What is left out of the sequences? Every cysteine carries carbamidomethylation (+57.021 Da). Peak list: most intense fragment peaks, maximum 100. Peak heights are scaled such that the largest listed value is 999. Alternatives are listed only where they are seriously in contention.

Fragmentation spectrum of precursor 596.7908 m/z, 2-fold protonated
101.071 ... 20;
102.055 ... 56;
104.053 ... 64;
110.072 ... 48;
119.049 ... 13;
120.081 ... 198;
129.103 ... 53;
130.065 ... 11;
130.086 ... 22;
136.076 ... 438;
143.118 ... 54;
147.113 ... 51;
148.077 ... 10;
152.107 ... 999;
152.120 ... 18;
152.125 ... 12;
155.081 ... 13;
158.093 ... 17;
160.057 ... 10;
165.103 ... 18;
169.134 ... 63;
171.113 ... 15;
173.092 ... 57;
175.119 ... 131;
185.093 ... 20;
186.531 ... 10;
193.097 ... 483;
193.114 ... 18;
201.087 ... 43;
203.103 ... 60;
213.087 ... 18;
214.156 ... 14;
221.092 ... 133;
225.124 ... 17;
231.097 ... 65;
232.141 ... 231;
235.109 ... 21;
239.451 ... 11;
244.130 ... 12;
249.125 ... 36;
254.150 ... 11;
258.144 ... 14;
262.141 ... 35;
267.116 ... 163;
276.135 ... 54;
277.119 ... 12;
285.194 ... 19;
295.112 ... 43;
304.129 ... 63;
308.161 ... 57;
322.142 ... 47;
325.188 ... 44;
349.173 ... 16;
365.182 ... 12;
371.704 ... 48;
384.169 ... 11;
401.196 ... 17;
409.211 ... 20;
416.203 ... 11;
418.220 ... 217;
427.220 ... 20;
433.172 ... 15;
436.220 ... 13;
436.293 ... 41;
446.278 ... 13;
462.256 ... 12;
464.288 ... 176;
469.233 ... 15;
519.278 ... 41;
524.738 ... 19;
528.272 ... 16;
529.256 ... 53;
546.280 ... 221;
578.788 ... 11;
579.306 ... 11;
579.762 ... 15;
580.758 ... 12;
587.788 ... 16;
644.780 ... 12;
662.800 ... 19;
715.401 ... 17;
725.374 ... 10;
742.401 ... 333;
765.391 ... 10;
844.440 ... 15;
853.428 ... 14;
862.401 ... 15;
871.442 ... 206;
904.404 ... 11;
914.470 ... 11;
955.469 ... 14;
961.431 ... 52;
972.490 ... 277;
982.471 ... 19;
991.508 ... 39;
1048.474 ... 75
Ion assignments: Q immonium at 101.071; E immonium at 102.055; Y immonium at 136.076; y1-NH3+ at 158.093; y1+ at 175.119; a2+ at 193.097; internal TE-CO at 203.103; internal TE-H2O at 213.087; b2+ at 221.092; internal TE at 231.097; y2+ at 232.141; b3-H2O+ at 304.129; b3+ at 322.142; internal K[Crotonyl]Q at 325.188; y5++ at 371.704; y3-NH3+ at 401.196; y3+ at 418.220; y6-H2O++ at 427.220; b4-H2O+ at 433.172; y4-H2O+ at 528.272; y4-NH3+ at 529.256; y4+ at 546.280; precursor-H2O++ at 587.788; y5-NH3+ at 725.374; y5+ at 742.401; y6-H2O+ at 853.428; y6+ at 871.442; y7-NH3+ at 955.469; y7+ at 972.490
Match: GYTEK[Crotonyl]QWGR, near certain, 99%
Modifications: crotonylation on K5; Calculated mass: 1191.5673 Da; Mass error: -0.2 ppm; Bonds covered: 7 of 8; Protein match: UDP-galactopyranose mutase (glf, P37747); Protein's organism: Escherichia coli; Precursor neutral mass: 1191.567 Da; Residues whose order the peaks leave open: G1-Y2

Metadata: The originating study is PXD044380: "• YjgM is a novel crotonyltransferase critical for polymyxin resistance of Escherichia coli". organism=Escherichia coli. Conditions of this sample: material: whole-cell protein; genotype: wild type; extract: crotonyl-lysine peptide enrichment. Digestion enzyme: trypsin. The peptide ions were fragmented by HCD; the mass spectrometer was Q Exactive.